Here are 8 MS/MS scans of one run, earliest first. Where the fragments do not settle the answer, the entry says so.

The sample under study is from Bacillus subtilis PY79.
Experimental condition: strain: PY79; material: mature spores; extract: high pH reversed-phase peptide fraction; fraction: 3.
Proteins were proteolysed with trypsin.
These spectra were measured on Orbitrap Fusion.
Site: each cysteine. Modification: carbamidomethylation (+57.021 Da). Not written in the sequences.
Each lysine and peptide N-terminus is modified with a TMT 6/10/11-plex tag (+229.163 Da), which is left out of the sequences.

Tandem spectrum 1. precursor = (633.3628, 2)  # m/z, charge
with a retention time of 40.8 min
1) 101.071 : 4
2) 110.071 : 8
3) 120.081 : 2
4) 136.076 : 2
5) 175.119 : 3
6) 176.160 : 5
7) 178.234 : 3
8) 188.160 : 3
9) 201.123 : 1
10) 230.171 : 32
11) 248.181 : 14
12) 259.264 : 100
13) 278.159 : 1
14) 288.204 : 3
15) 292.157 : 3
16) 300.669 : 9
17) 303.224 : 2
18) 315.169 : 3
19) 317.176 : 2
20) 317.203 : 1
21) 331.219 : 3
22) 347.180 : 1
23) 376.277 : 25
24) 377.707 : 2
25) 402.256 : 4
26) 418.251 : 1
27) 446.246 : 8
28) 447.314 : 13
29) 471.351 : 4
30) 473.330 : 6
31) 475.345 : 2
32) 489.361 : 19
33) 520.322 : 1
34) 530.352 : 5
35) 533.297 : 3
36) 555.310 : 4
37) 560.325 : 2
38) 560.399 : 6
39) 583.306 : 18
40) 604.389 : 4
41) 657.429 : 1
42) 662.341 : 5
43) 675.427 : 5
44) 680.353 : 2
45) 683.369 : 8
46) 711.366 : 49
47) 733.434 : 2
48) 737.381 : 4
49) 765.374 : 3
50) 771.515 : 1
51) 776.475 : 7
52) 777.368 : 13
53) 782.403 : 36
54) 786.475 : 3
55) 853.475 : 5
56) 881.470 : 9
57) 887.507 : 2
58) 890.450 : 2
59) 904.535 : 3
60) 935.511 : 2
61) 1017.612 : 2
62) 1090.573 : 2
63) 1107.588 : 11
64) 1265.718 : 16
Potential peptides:
1. TAMEN(+0.98)LK (0.99)
Calculated monoisotopic mass: 1264.7103 Da; Bond coverage: 6 of 6; Order not shown by the fragments: none
Fragment annotation:
230.171	tag ion
303.224	a1
331.219	b1
376.277	y1
402.256	b2
471.351	y2-H2O
489.361	y2
533.297	b3
604.389	y3
662.341	b4
733.434	y4
777.368	b5
890.450	b6
935.511	y6
1265.718	precursor

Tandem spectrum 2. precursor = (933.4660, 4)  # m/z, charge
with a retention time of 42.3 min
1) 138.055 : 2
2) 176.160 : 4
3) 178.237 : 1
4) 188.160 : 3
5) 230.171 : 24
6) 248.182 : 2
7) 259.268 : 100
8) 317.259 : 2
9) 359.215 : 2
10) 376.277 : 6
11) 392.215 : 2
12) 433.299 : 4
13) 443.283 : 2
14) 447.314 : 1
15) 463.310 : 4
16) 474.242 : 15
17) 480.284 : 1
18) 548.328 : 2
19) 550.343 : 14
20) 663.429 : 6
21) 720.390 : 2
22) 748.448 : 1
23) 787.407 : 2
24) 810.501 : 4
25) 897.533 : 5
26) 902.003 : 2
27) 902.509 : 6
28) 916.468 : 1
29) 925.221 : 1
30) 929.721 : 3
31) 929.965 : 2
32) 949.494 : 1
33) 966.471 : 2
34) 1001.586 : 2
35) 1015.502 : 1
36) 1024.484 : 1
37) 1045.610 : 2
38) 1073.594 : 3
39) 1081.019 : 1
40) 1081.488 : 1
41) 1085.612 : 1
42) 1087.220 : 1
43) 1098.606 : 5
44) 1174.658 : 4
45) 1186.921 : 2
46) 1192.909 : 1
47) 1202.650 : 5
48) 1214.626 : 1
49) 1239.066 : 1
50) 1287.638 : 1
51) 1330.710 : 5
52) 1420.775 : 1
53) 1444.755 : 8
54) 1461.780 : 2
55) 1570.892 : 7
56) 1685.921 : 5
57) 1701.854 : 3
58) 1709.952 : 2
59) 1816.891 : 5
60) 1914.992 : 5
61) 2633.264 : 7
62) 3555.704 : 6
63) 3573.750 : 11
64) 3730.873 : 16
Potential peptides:
1. EDQKNEQNQEDN(+0.98)NDKDSNSFISSK (0.55)
2. EDQKNEQNQEDNN(+0.98)DKDSNSFISSK (0.40)
These differ only in where the modification sits.
Fragment annotation, assuming the first:
230.171	tag ion
359.215	b1
376.277	y1
463.310	y2
474.242	b2
480.284	b4^2
550.343	y3
663.429	y4
810.501	y5
897.533	y6
949.494	y13-NH3^2
1098.606	y8
1174.658	a6
1202.650	b6
1330.710	b7
1444.755	b8
1570.892	y10
1685.921	y11
1701.854	b10
1816.891	b11
1914.992	y13
2633.264	b16
3730.873	precursor

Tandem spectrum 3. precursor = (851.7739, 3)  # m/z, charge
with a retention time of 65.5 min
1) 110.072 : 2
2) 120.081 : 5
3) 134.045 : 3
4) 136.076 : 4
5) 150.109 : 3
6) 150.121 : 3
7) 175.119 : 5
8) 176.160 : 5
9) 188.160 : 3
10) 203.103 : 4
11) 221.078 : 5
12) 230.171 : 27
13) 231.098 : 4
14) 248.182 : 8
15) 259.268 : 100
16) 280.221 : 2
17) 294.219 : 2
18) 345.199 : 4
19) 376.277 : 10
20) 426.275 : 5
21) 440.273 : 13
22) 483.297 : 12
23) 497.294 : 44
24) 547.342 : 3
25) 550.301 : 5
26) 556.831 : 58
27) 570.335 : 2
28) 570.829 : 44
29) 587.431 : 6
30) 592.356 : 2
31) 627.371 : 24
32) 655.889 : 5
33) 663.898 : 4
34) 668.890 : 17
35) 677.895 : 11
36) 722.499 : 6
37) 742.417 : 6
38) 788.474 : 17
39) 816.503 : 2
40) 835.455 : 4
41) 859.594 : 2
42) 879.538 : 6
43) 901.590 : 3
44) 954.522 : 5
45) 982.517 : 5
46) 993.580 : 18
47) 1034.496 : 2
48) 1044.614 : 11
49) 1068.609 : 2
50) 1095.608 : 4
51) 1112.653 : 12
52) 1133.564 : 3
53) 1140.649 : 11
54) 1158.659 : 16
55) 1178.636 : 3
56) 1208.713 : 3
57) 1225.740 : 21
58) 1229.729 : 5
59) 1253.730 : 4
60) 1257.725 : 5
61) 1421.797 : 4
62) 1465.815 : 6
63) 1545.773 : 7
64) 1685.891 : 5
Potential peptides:
1. DKNIDNVYVSANPDFVER (0.90)
Calculated monoisotopic mass: 2552.3277 Da; Bond coverage: 9 of 17; Order not shown by the fragments: K2-N3, I4-D5, S10-D14, F15-E17
Fragment annotation:
120.081	F immonium
136.076	Y immonium
175.119	y1
230.171	tag ion
345.199	b1
550.301	y4
570.829	b6-H2O^2
816.503	b3
1034.496	y9
1044.614	b5
1133.564	y10
1140.649	b6-H2O
1158.659	b6
1229.729	a7
1257.725	b7

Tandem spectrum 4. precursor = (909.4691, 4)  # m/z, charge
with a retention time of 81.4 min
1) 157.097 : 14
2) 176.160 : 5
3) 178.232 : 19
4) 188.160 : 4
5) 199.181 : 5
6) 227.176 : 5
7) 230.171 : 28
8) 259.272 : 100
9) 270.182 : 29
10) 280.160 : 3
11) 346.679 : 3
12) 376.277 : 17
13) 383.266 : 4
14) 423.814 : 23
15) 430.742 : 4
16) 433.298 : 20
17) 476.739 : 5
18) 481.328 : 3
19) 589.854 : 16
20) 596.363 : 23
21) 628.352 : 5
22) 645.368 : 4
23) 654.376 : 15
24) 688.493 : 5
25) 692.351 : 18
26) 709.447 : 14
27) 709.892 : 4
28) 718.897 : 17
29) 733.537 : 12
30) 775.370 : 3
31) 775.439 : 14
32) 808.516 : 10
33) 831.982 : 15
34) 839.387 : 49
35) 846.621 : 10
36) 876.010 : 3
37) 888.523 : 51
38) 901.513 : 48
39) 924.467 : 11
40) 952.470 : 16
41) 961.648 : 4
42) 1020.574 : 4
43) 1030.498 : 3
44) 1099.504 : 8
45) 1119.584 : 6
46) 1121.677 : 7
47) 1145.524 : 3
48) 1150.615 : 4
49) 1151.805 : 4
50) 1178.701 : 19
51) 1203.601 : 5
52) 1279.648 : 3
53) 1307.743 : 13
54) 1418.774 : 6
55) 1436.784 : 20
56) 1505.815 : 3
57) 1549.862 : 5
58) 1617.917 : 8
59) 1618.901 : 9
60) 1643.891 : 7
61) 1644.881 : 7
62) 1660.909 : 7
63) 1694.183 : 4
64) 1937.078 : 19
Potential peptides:
1. VTM(+31.99)DMIM(+15.99)VSLGENGEGKQGDEVVIYGK (0.30)
2. VTMDM(+31.99)IM(+15.99)VSLGENGEGKQGDEVVIYGK (0.05)
These differ only in where the modification sits.
Fragment annotation, assuming the first:
230.171	tag ion
376.277	y1
433.298	y2
596.363	y3
709.447	y4
808.516	y5
839.387	b5
876.010	y12^2
952.470	b6
1099.504	b7
1937.078	y14

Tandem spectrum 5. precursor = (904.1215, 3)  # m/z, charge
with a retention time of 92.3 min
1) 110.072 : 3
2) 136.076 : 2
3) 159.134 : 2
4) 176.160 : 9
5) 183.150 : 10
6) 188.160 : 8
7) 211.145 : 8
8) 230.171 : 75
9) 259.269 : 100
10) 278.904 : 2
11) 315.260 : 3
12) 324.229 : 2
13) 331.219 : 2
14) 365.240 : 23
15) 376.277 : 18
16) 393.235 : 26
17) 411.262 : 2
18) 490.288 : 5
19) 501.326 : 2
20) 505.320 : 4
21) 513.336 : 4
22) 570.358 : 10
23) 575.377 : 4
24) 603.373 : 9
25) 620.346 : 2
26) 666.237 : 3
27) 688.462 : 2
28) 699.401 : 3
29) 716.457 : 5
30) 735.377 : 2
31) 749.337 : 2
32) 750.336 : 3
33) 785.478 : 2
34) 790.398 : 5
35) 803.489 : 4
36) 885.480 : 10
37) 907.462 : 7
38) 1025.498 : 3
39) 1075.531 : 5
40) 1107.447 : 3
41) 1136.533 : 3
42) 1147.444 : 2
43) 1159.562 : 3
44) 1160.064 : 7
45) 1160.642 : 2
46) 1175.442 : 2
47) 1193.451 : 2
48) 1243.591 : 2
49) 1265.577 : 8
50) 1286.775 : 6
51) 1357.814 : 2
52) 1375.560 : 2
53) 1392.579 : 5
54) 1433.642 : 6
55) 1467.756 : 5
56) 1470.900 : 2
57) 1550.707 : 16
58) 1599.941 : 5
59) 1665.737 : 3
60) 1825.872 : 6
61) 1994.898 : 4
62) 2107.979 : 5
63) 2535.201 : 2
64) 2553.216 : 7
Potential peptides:
1. YPIISIEDGLDENDWEGHK with a sodium ion in place of a proton (+21.982 Da) (unlocalised) (0.90)
Fragment annotation:
110.072	H immonium
136.076	Y immonium
230.171	tag ion
324.229	internal-PII
365.240	a1
376.277	y1
393.235	b1
411.262	internal-PIIS
490.288	b2
513.336	y2
570.358	y3
575.377	a3
603.373	b3
688.462	a4
699.401	y4
716.457	b4
785.478	b5-H2O
803.489	b5
885.480	y5
1159.562	y18^2
1160.064	y18^2 13C
1160.642	b8
1243.591	y8
1467.756	b11
1550.707	y11
1665.737	y12
1825.872	b14
1994.898	y15
2107.979	y16

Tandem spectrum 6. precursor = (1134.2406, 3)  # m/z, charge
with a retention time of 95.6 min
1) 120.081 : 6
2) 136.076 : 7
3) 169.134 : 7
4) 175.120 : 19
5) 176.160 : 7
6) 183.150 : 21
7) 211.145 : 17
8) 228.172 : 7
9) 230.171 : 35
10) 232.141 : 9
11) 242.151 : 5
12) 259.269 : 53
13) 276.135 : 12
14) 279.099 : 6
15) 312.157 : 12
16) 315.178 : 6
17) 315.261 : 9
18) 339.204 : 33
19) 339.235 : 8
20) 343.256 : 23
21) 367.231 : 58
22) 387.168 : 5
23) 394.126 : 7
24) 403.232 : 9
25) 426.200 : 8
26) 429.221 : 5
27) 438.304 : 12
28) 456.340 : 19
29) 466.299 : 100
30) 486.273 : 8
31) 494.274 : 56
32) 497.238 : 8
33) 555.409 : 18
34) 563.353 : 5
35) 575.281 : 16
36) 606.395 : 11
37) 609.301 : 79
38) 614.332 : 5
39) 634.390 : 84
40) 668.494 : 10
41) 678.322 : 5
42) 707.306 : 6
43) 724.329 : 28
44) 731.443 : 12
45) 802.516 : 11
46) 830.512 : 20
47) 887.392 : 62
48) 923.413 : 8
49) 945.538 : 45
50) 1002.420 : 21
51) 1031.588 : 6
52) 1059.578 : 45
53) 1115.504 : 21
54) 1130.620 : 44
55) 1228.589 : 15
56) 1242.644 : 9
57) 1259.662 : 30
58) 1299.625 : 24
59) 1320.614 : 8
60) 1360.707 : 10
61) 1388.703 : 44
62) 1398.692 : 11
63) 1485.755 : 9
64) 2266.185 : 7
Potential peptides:
1. HVPAPVDNAEEPLQFQVALLDYN(+0.98)DYVGR via the M+1 peak (0.85)
Calculated monoisotopic mass: 3398.6986 Da; Bond coverage: 23 of 27; Order not shown by the fragments: L13-Q16, Y25-V26
Fragment annotation:
120.081	F immonium
136.076	Y immonium
175.120	y1
183.150	internal-PL-CO
211.145	internal-PL
230.171	tag ion
232.141	y2
242.151	internal-LQ
276.135	internal-QF
279.099	internal-DY
312.157	internal-PVD
339.204	internal-PLQ
339.235	a1
367.231	b1
394.126	internal-DYN(+0.98)
426.200	internal-PVDN
438.304	a2
466.299	b2
486.273	internal-PLQF
494.274	y4
497.238	internal-PVDNA
563.353	b3
606.395	a4
609.301	y5
614.332	internal-PLQFQ
634.390	b4
707.306	y6-NH3
724.329	y6
731.443	b5
802.516	a6
830.512	b6
887.392	y7
945.538	b7
1002.420	y8
1031.588	a8
1059.578	b8
1115.504	y9
1130.620	b9
1228.589	y10
1242.644	b10-NH3
1259.662	b10
1299.625	y11
1360.707	a11
1388.703	b11
1398.692	y12
1485.755	b12

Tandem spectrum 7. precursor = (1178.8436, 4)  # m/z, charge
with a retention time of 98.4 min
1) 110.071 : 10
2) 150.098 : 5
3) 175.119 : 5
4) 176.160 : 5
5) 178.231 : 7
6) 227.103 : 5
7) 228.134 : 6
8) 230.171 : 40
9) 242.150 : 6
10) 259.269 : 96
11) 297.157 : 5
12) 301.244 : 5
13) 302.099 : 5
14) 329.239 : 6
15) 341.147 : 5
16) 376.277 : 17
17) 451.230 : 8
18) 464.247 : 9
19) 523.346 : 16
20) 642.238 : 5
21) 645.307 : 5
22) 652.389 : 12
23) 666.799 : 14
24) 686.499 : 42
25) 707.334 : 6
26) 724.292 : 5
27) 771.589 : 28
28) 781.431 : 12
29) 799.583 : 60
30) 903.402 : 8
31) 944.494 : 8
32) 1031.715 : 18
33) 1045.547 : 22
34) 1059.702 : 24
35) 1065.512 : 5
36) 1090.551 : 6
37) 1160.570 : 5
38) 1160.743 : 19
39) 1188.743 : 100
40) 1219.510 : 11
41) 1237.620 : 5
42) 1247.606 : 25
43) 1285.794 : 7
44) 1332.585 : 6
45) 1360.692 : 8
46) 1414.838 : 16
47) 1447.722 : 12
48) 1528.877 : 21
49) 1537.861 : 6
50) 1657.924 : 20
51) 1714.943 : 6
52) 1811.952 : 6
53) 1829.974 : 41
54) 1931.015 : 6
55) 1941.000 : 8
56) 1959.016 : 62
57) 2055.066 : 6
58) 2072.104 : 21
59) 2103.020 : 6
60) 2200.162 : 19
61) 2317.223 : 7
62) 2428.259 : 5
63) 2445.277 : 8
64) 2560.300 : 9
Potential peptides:
1. VKIPYEPENEGDELQVQIAVDDADHSISDTYEEFK via the M+2 peak (0.80)
2. VKIPYEPENEGDELQVQ(+0.98)IAVDDADHSISDTYEEFK via the M+1 peak (0.20)
A deamidated peptide is hard to tell from a heavier isotope of the unmodified one.
Fragment annotation, assuming the first:
110.071	H immonium
227.103	internal-EP
228.134	internal-QV
230.171	tag ion
242.150	internal-LQ
301.244	a1
302.099	internal-EGD
329.239	b1
341.147	internal-PEN
376.277	y1
523.346	y2
642.238	internal-PENEGD
652.389	y3
686.499	b2
771.589	a3
781.431	y4
799.583	b3
944.494	y5
1045.547	y6
1059.702	b5
1160.570	y7
1160.743	a6
1188.743	b6
1247.606	y8
1285.794	b7
1360.692	y9
1414.838	b8
1447.722	y10
1528.877	b9
1657.924	b10
1714.943	b11
1811.952	b12-H2O
1829.974	b12
1931.015	a13
1941.000	b13-H2O
1959.016	b13
2055.066	b14-NH3
2072.104	b14
2200.162	b15

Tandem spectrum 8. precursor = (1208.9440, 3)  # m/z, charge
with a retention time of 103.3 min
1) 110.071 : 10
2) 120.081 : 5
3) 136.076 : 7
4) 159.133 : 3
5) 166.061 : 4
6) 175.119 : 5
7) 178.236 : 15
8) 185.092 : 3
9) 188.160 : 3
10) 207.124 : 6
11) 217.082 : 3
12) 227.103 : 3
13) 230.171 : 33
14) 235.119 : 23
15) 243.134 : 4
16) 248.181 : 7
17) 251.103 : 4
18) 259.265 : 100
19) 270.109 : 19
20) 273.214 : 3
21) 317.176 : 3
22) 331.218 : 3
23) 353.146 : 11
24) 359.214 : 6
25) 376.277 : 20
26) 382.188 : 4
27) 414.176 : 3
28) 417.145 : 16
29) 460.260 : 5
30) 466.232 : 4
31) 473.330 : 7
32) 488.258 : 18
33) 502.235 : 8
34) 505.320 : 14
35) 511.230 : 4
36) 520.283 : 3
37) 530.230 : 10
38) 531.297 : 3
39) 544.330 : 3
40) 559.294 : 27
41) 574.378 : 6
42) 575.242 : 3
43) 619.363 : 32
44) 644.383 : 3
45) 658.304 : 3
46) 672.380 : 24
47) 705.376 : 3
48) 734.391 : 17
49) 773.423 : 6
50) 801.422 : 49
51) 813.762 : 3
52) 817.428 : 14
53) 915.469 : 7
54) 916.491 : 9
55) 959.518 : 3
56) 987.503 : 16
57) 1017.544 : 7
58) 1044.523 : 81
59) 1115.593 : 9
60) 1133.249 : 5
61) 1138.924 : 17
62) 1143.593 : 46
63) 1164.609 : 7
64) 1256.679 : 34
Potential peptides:
1. EEALEWGVFPGDMIVPHFEFTVMN(+0.98)NEK (0.70)
2. EEALEWGVFPGDMIVPHFEFTVMNNEK via the M+1 peak (0.20)
A deamidated peptide is hard to tell from a heavier isotope of the unmodified one.
Fragment annotation, assuming the first:
110.071	H immonium
120.081	F immonium
207.124	internal-PH-CO
230.171	tag ion
235.119	internal-PH
243.134	internal-LE
270.109	internal-PGD
331.218	a1
359.214	b1
376.277	y1
382.188	internal-PHF
414.176	internal-HFE
460.260	a2
488.258	b2
505.320	y2
511.230	internal-PHFE
531.297	a3
559.294	b3
619.363	y3
644.383	a4
658.304	internal-PHFEF
672.380	b4
734.391	y4
773.423	a5
801.422	b5
987.503	b6
1044.523	b7
1115.593	a8
1143.593	b8